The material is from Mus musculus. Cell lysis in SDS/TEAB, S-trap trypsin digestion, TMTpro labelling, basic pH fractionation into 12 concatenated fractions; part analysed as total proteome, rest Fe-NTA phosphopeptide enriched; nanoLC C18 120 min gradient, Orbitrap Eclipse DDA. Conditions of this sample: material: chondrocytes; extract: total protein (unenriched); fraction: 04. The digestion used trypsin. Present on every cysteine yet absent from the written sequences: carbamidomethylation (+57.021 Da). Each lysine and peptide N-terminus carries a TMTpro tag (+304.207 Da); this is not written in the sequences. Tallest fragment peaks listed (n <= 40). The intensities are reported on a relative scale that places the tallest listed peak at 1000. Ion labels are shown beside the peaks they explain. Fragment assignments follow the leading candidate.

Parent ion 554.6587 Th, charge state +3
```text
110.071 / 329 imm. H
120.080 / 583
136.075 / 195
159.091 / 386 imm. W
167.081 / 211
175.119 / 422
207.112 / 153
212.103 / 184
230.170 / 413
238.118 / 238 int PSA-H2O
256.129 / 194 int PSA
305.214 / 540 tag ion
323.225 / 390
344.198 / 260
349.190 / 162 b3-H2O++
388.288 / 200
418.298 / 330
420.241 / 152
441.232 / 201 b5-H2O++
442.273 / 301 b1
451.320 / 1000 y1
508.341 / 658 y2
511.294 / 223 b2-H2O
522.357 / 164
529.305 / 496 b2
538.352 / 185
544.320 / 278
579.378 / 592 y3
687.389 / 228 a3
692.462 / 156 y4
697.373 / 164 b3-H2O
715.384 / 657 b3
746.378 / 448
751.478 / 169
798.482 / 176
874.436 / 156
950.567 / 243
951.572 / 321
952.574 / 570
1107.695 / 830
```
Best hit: HSWPSALAGK
Probability: 99%
Mods: only the fixed ones
Monoisotopic mass: 1660.9546 Da
Precursor error: -0.2 ppm
Intensity explained: 48%
Bonds covered: 7 of 9
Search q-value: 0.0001
From protein: Ribosome biogenesis regulatory protein homolog (Rrs1, Q9CYH6)
Location: 343-352
Taxon: Mus musculus
Order not fixed by the main ion series: P4-A6